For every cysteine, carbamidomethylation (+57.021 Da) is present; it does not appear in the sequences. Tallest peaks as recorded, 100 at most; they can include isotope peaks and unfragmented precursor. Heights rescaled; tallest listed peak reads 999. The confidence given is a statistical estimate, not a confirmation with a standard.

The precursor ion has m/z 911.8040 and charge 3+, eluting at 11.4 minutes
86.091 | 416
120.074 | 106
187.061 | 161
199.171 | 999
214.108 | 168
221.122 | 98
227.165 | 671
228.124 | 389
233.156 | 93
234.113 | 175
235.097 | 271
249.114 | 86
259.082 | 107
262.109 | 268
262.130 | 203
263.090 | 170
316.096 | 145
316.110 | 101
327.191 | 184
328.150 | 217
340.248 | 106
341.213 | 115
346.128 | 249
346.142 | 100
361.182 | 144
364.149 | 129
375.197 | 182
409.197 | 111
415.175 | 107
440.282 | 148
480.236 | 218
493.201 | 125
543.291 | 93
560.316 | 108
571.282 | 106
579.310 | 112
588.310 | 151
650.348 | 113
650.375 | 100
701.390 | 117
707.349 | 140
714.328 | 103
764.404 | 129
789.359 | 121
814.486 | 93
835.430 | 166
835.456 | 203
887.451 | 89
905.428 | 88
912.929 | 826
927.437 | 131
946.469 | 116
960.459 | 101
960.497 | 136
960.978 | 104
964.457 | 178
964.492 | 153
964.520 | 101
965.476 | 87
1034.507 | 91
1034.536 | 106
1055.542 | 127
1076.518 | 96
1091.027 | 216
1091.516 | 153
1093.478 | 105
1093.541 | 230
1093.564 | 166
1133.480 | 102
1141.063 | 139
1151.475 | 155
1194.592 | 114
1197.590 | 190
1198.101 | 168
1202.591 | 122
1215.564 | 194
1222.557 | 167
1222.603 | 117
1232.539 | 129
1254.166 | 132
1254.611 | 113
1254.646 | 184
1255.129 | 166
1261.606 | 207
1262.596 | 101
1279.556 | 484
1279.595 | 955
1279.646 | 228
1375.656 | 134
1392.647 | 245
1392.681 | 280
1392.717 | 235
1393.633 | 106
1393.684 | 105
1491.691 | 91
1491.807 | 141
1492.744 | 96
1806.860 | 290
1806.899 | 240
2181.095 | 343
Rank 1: IILNVNFIGEEVLGEEEANARFEK, 0.99
Modified residues: none
Elemental formula: C122H193N31O40
Bond coverage: 12 of 23
Measured neutral mass: 2732.390 Da
Matched peaks:
1279.595	y11
2181.095	y19
1806.860	y16
1392.681	y12
1093.541	y9
1091.027	y19^2
1261.606	y11-H2O
1197.590	y21^2
1198.101	y21^2 isotope
1222.557	y10
835.430	y7
964.492	y8
1375.656	y12-NH3
764.404	y6
946.469	y8-H2O
1393.684	y12 isotope
960.459	y17^2
650.375	y5
1076.518	y9-NH3
814.486	b7

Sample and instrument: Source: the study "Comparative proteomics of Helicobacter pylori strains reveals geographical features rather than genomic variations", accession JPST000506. The sample: organism: Helicobacter pylori. Protease: trypsin.